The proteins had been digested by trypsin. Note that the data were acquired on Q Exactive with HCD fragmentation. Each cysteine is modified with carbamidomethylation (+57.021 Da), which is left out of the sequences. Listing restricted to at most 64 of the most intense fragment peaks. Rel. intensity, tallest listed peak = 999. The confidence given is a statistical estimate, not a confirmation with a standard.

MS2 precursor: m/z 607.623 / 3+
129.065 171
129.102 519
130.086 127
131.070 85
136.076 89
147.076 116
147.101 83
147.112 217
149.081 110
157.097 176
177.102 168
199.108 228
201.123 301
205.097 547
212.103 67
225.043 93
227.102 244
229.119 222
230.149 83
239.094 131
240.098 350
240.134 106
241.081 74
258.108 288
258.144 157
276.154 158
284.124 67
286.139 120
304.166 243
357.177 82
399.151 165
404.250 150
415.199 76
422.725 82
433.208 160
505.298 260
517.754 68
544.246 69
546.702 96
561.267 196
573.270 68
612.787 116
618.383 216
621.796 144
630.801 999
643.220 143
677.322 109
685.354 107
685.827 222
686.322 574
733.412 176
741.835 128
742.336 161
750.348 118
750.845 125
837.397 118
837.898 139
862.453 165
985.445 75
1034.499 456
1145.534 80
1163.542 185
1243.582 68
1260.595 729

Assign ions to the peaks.
y1 (147.112) | y2 (276.154) | y3 (404.250) | y4 (505.298) | y5 (618.383) | y6 (733.412) | y7 (862.453) | y9 (1034.499) | y9^2+ (517.754) | y10 (1163.542) | y11 (1260.595) | y11^2+ (630.801) | y15^2+ (837.397) | b2 (205.097) | b3 (304.166) | b4 (433.208) | b5 (561.267) | y1-18 (129.102) | y1-17 (130.086) | y2-18 (258.144) | y7-18^2+ (422.725) | y10-18 (1145.534) | y10-18^2+ (573.270) | y11-18^2+ (621.796) | y12-18^2+ (685.827) | y12-17^2+ (686.322) | y13-18^2+ (750.348) | y13-17^2+ (750.845) | b4-18 (415.199) | a2 (177.102) | int. GV (157.097) | int. PE-28 (199.108) | int. VE-28 (201.123) | int. PE (227.102) | int. VE (229.119) | int. TK (230.149) | int. EQ-18 (240.098) | int. EQ (258.108) | int. PEG (284.124) | int. GVE (286.139) | int. VEQ (357.177) | int. PEGD (399.151) | int. PEGDED (643.220) | y15^2+ M+1 (837.898)

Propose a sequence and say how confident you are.
  FGVEQPEGDEDLTKEK (prob. 99%)